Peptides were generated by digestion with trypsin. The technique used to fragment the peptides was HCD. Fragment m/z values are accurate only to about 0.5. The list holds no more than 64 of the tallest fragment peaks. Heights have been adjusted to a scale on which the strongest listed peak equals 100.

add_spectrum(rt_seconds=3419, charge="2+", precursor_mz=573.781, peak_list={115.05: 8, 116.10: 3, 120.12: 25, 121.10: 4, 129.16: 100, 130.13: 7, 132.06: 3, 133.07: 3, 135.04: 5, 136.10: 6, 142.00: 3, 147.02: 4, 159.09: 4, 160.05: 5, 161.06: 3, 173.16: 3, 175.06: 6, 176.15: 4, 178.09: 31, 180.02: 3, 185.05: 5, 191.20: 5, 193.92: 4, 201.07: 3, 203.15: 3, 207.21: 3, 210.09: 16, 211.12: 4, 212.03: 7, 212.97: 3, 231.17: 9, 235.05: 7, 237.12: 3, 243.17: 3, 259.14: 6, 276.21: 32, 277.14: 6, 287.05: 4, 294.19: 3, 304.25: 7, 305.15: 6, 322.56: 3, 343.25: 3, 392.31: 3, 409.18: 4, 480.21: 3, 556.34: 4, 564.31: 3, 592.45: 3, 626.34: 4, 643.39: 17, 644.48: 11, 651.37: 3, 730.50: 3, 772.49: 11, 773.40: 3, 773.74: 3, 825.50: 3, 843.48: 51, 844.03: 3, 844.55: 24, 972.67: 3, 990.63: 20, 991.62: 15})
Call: [Carbamidomethyl]-VFAEYASFR
Probability: 80%
Precursor neutral mass: 1145.547 Da
Explained peaks:
m/z 120.12: immonium F
m/z 129.16: a(1)
m/z 136.10: immonium Y
m/z 276.21: a(2)
m/z 392.31: y(3)-NH3
m/z 626.34: y(5)-NH3
m/z 643.39: y(5)
m/z 772.49: y(6)
m/z 773.40: y(6) iso1
m/z 843.48: y(7)
m/z 990.63: y(8)
m/z 991.62: y(8) iso1